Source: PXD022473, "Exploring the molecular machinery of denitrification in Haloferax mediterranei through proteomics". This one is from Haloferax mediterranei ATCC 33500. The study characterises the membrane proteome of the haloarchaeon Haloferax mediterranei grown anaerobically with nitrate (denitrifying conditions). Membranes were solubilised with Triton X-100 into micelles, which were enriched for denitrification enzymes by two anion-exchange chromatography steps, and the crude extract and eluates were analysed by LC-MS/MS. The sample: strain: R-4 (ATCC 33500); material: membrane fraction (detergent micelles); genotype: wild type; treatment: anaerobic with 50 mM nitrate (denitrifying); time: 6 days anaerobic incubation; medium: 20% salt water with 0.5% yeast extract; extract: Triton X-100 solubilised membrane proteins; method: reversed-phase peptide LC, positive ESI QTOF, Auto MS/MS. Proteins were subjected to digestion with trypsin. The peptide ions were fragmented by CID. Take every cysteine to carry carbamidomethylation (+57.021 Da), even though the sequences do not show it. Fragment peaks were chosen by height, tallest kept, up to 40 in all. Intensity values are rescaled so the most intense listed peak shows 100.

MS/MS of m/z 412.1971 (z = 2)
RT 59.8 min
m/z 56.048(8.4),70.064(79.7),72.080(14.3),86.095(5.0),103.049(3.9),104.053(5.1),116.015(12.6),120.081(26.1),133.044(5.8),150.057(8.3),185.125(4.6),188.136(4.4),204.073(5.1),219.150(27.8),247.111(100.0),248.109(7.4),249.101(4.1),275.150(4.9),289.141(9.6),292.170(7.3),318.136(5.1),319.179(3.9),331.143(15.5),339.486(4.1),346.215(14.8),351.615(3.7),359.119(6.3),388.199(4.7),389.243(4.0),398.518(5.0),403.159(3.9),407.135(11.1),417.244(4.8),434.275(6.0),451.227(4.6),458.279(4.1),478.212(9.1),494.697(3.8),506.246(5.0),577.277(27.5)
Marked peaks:
247.111,y_2
70.064,immonium P
219.150,a_2
577.277,b_5
120.081,immonium F
331.143,internal-VAC
346.215,b_3
72.080,immonium V
407.135,y_3
150.057,y_1
104.053,immonium M
417.244,b_4
Call: FVVACPM
Reliability: likely, 80%
Competing matches: other (long shot, 20%)
Neutral mass: 822.380 Da